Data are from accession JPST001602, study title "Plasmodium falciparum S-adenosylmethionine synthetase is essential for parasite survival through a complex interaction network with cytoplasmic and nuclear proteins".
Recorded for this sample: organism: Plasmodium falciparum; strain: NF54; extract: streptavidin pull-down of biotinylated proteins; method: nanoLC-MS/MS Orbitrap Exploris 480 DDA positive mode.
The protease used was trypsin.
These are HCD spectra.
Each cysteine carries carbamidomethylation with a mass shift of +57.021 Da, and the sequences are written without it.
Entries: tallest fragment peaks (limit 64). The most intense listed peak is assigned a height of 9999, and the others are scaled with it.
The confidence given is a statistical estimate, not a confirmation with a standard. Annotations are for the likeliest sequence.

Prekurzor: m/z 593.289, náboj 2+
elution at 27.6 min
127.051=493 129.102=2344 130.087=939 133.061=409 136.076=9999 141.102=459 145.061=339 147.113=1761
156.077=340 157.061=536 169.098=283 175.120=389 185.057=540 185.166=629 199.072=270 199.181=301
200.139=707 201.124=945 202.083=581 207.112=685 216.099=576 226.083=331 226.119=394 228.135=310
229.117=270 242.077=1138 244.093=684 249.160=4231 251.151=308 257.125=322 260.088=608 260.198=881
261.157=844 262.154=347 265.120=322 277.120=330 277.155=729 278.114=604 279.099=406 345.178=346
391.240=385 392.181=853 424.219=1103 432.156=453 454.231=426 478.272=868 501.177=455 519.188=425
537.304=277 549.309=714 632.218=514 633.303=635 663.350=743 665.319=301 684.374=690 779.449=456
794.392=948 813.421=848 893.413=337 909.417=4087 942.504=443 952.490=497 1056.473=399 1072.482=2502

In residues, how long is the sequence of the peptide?
10 residues in total.

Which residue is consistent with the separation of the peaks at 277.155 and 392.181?
A difference of 115.026 is observed; it matches aspartate (D), residue mass 115.027.

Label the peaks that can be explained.
- 136.076: Y immonium
- 249.160: a2
- 909.417: y8
- 1072.482: y9
- 129.102: y1-18
- 147.113: y1
- 794.392: y7
- 130.087: y1-17
- 260.198: y2
- 478.272: y4
- 392.181: b3
- 663.350: y6
- 277.155: b2
- 549.309: y5
- 432.156: int DMNA
- 279.099: int YD
- 391.240: y3

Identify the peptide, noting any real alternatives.
IYDMNASMLK (firm)

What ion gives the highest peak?
m/z 136.076 is identified as Y immonium, representing the immonium ion of tyrosine.

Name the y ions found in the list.
y1, y2, y3, y4, y5, y6, y7, y8 and y9.